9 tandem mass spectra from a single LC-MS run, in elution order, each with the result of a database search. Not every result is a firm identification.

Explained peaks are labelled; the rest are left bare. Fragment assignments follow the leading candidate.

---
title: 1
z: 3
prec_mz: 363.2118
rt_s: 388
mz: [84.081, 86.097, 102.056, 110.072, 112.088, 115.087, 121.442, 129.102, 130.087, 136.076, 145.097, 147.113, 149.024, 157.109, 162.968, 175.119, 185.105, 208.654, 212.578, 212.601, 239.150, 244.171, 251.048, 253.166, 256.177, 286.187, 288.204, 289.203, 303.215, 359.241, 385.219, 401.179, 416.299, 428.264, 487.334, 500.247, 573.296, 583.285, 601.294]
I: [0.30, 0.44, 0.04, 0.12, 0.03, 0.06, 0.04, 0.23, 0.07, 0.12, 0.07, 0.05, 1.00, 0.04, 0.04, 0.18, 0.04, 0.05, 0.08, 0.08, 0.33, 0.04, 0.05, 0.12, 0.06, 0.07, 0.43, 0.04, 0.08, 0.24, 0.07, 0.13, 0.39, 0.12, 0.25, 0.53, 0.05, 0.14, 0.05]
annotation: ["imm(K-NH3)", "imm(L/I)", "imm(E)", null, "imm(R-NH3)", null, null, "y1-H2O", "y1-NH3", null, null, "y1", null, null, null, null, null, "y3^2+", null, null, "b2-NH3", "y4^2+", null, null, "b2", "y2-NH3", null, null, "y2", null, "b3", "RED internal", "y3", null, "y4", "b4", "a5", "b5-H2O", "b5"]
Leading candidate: VREDTALRK, 99%
PTMs: none; Chemical formula: C45H82N16O15; Calculated monoisotopic mass: 1086.6146 Da; Precursor error: -0.9 ppm; Share of listed intensity explained: 54%

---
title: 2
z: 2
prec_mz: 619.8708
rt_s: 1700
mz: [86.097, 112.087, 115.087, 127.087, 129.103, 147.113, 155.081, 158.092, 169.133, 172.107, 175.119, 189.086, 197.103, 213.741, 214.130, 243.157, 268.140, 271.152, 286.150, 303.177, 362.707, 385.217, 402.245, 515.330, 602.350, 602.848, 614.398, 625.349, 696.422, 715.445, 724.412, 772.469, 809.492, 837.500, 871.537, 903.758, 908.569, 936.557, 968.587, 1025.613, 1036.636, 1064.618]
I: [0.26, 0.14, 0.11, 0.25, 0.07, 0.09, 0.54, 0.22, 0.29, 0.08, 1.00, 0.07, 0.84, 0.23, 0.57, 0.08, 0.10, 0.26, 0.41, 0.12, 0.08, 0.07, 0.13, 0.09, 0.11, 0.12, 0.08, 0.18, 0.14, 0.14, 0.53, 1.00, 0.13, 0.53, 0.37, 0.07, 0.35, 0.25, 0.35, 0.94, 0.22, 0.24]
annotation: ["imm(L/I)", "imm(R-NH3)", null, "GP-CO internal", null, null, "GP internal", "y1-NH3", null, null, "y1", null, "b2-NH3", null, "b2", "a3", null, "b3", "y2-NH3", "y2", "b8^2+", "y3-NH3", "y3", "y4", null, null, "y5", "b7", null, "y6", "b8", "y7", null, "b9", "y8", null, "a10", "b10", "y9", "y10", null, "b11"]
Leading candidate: GRGPVGTVLVQR, 99%
PTMs: none; Chemical formula: C53H95N19O15; Calculated monoisotopic mass: 1237.7255 Da; Precursor error: +1.2 ppm; Share of listed intensity explained: 84%

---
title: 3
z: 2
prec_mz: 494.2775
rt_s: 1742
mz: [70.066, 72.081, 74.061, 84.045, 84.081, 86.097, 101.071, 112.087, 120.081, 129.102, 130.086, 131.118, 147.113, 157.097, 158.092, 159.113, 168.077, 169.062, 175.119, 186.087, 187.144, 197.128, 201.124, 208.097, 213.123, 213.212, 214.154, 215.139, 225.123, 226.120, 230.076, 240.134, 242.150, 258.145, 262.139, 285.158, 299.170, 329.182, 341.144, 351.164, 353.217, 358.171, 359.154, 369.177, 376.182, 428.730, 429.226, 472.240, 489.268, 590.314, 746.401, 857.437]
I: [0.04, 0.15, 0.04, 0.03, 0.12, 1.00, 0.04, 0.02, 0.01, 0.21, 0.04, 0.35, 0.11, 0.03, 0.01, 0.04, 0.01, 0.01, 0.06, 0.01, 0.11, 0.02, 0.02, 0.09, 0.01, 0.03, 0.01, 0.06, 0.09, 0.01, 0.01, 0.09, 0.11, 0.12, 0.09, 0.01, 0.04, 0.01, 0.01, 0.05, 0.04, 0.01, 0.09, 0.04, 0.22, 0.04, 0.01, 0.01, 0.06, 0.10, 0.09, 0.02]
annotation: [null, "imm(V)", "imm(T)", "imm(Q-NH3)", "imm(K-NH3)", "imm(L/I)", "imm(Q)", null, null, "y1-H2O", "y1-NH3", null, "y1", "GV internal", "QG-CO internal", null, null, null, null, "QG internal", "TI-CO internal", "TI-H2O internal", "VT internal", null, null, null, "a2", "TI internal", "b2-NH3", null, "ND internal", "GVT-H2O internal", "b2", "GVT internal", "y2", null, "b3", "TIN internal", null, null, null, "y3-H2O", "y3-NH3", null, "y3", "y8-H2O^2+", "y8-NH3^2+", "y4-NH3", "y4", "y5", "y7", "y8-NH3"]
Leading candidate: LQGVTINDK, 99%
PTMs: none; Chemical formula: C42H74N12O15; Calculated monoisotopic mass: 986.5397 Da; Precursor error: +0.8 ppm; Share of listed intensity explained: 79%

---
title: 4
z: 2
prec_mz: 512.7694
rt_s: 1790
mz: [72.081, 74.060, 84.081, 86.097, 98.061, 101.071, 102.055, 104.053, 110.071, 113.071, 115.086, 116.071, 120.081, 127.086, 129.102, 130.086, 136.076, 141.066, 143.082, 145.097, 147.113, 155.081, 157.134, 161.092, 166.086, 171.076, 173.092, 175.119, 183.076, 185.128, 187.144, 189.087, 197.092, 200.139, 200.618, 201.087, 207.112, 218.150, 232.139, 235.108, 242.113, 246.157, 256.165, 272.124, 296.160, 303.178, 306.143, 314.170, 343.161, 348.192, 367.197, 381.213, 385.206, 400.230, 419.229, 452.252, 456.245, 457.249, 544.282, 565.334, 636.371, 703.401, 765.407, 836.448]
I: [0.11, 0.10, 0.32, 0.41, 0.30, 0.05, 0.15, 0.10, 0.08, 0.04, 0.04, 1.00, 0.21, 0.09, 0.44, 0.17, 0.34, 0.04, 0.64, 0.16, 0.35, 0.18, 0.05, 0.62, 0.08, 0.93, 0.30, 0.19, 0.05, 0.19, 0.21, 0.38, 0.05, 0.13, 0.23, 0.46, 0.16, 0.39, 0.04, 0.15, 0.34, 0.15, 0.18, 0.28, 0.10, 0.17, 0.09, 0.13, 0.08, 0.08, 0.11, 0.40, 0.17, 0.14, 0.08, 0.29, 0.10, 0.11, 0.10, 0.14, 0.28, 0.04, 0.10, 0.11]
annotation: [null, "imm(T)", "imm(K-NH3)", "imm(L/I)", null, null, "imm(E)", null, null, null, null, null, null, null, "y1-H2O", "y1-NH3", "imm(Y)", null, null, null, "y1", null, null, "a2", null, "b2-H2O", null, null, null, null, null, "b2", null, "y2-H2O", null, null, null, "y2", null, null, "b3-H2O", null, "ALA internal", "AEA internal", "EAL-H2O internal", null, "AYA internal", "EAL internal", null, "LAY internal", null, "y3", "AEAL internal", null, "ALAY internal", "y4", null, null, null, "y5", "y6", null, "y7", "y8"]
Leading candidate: STAEALAYAK, 99%
PTMs: none; Chemical formula: C45H73N11O16; Calculated monoisotopic mass: 1023.5237 Da; Precursor error: +0.6 ppm; Share of listed intensity explained: 55%

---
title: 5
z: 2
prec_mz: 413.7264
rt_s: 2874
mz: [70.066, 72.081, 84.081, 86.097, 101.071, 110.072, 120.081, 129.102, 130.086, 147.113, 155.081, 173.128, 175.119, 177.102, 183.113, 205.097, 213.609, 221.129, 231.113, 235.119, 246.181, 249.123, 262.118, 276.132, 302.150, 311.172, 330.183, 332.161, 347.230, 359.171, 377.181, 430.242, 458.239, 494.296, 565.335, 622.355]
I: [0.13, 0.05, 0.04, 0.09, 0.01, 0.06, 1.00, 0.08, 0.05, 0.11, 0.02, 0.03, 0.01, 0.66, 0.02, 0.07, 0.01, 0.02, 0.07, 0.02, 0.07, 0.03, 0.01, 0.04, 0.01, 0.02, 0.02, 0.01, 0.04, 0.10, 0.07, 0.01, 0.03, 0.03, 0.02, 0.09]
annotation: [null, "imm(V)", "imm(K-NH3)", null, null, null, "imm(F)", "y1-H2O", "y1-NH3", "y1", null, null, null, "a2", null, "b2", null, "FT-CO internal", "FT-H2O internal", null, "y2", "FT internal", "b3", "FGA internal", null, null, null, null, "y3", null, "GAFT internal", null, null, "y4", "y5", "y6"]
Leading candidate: GFGAFTVK, 99%
PTMs: none; Chemical formula: C40H59N9O10; Calculated monoisotopic mass: 825.4385 Da; Precursor error: -0.3 ppm; Share of listed intensity explained: 81%

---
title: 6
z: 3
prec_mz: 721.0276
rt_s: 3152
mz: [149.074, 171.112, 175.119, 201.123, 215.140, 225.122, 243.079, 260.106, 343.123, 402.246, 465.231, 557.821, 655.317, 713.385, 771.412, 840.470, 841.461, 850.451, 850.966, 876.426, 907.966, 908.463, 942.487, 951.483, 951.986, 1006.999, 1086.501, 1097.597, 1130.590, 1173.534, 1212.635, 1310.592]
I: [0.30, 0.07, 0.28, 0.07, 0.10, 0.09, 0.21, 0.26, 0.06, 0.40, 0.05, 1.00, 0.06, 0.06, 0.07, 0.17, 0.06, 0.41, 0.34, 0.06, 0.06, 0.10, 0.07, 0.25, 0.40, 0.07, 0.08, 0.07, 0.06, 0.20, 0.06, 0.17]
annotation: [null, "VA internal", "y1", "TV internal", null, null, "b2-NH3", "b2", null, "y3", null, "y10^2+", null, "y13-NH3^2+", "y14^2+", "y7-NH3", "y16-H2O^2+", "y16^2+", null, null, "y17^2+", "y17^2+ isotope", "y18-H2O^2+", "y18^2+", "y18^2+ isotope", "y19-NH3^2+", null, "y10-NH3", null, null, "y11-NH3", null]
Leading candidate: MQSDGTVNVDGTVAIRDLNR, 45%; or MQSDGTVNVDGTVAIRDINR, 45%
Mass alone cannot separate the I and L versions.

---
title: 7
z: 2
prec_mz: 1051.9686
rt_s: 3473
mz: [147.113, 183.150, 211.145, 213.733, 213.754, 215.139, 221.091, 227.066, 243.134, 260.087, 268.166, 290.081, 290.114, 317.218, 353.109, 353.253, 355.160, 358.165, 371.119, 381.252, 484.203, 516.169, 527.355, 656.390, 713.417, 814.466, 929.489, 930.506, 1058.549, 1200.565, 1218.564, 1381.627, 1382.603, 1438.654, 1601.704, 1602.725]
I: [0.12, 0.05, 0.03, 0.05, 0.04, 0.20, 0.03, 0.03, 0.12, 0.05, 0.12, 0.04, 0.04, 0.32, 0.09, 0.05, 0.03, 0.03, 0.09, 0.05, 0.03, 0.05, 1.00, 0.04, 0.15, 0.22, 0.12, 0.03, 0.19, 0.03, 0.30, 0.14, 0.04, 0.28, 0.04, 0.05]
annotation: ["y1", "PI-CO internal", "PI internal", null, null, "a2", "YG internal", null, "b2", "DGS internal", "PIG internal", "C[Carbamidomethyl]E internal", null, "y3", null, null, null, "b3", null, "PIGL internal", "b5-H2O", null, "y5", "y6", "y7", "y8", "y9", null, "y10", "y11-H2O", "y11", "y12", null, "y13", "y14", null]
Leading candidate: IEDGSYGYC[Carbamidomethyl]EDTGEPIGLK, 99%
PTMs: carbamidomethylation on C9; Chemical formula: C90H135N21O35S; Calculated monoisotopic mass: 2101.9150 Da; Precursor error: +3.6 ppm; Share of listed intensity explained: 86%

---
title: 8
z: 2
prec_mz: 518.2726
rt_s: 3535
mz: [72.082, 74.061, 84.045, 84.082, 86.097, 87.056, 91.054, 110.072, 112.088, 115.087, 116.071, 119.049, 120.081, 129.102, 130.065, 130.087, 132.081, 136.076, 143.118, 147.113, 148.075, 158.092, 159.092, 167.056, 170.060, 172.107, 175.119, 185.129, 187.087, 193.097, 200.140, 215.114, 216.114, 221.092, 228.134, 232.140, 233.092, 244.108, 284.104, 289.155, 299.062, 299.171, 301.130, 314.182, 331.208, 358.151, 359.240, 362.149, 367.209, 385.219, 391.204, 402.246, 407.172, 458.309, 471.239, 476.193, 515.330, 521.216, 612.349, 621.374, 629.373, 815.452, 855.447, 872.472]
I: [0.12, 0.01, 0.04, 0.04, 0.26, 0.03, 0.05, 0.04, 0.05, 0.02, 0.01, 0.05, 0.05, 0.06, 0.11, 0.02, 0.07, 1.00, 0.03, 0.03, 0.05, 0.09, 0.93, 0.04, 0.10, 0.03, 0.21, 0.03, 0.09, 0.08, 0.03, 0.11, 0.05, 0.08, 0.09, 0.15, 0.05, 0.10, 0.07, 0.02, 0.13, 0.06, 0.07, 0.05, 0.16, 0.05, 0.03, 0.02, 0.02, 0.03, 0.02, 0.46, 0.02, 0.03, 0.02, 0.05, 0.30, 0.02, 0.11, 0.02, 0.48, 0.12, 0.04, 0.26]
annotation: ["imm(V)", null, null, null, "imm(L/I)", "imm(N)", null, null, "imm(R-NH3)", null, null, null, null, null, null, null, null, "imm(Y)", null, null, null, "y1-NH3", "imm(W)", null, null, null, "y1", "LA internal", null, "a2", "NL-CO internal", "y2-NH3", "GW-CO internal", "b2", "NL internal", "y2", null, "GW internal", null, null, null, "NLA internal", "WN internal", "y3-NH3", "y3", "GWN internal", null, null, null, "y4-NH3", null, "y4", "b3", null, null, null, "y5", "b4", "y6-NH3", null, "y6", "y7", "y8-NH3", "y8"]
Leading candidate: YGWNLAVGR, 99%
PTMs: none; Chemical formula: C48H70N14O12; Calculated monoisotopic mass: 1034.5298 Da; Precursor error: +0.9 ppm; Share of listed intensity explained: 80%

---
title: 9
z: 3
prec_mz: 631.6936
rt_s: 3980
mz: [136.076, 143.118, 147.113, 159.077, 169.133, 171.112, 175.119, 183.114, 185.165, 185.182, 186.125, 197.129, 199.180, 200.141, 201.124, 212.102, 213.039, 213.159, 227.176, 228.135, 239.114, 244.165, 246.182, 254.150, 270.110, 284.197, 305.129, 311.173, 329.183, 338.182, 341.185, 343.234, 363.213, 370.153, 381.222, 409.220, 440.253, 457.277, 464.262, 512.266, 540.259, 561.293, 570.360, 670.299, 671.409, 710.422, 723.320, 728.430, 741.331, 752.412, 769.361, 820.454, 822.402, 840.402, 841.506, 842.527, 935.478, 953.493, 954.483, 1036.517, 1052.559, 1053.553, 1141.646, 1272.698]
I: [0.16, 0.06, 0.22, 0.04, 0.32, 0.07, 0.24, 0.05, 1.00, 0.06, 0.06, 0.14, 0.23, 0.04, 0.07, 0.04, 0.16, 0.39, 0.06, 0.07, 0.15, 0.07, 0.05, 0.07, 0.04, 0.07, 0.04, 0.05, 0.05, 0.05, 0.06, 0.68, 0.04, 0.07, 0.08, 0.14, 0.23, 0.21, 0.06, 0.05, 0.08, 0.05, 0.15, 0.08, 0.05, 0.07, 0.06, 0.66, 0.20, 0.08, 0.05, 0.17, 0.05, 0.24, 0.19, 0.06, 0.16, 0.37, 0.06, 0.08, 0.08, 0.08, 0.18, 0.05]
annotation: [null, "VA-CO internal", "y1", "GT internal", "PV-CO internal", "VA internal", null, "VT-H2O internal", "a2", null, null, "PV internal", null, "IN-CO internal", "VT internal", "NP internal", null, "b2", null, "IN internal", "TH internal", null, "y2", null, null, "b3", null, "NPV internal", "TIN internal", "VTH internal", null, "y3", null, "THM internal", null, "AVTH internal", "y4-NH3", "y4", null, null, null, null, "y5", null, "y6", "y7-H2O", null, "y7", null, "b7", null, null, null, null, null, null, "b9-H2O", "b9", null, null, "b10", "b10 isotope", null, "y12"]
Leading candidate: LVAVTHMSNVLGTINPVK, 99%
PTMs: none; Chemical formula: C84H145N23O24S; Calculated monoisotopic mass: 1892.0554 Da; Precursor error: +1.9 ppm; Share of listed intensity explained: 67%

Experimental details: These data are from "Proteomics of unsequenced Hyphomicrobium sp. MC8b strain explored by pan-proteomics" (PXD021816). The sample under study is from Hyphomicrobium sp. MC8b. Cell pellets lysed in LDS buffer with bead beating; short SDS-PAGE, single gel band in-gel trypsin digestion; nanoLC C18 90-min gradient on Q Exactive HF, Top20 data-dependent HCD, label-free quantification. Recorded for this sample: strain: MC8b; material: cells; medium: mineral minimal medium; time: exponential phase; genome: PRJEB40967. The protein sample was treated with trypsin for digestion. MS instrument: Q Exactive HF.